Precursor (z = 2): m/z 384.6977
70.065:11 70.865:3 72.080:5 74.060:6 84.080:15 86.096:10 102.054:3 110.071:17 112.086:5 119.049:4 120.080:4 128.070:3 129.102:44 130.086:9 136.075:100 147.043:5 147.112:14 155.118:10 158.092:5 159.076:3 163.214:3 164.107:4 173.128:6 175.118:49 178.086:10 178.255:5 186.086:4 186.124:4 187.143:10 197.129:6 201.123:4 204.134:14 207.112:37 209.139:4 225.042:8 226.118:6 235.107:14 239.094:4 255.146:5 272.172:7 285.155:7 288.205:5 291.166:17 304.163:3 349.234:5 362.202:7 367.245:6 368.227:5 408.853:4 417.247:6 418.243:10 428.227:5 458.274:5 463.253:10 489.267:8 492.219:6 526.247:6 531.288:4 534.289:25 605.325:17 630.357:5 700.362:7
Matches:
1) YAATASGK | very strong
Mods: none | Calculated monoisotopic mass: 767.3814 Da | Precursor mass error: -0.7 ppm | Explained intensity: 52% | Bond coverage: 7 of 7 | Measured neutral mass: 767.381 Da
Matched peaks:
m/z 74.060: immonium T
m/z 84.080: immonium K-NH3
m/z 129.102: y1-H2O
m/z 130.086: y1-NH3
m/z 136.075: immonium Y
m/z 147.112: y1
m/z 159.076: int AS
m/z 186.124: y2-H2O
m/z 204.134: y2
m/z 207.112: a2
m/z 235.107: b2
m/z 291.166: y3
m/z 362.202: y4
m/z 463.253: y5
m/z 534.289: y6
m/z 605.325: y7

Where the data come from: Experimental condition: organism: Saccharomyces cerevisiae. Proteins were digested with trypsin. Method used for fragmentation: HCD.